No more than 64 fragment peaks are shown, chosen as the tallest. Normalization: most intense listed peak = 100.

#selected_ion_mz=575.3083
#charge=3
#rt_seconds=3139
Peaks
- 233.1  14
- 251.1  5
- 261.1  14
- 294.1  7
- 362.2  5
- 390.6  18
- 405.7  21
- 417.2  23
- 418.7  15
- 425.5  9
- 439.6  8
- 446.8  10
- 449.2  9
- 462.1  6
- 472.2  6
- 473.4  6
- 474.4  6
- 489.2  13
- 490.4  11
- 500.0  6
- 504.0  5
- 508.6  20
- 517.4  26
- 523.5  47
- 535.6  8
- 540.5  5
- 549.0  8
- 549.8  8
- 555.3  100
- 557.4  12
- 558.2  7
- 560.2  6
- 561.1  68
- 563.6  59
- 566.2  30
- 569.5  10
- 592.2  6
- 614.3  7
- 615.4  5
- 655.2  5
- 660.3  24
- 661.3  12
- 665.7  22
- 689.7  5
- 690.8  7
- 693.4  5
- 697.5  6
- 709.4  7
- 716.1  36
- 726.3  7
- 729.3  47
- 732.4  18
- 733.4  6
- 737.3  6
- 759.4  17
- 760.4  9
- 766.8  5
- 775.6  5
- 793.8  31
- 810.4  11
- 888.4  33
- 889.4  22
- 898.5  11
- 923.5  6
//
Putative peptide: [+43.0058]-IHTFIATSPVHMQAK
Certainty: 55%
Not ruled out: something else (45%)
Measured neutral mass: 1722.903 Da
Fragment assignments: 523.5 y14 3+; 716.1 y13 2+; 665.7 y12 2+; 810.4 y7; 569.5 parent-H2O 3+; 449.2 y8 2+; 535.6 y10 2+; 726.3 b6; 294.1 b2; 614.3 y5; 500.0 y9 2+; 655.2 b5

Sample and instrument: Taxonomy: Acidithiobacillus caldus. Recorded for this sample: strain: DSM 8584; genome: GCF_000175575.2; setting: axenic continuous culture, 38 °C; medium: Mackintosh basal salt medium with 5 mM potassium tetrathionate, pH 2.0. The proteins underwent trypsin digestion. The measurements used LTQ Orbitrap Elite as the mass spectrometer and CID for fragmentation. Fragment masses are of low resolution, good to about 0.5 m/z.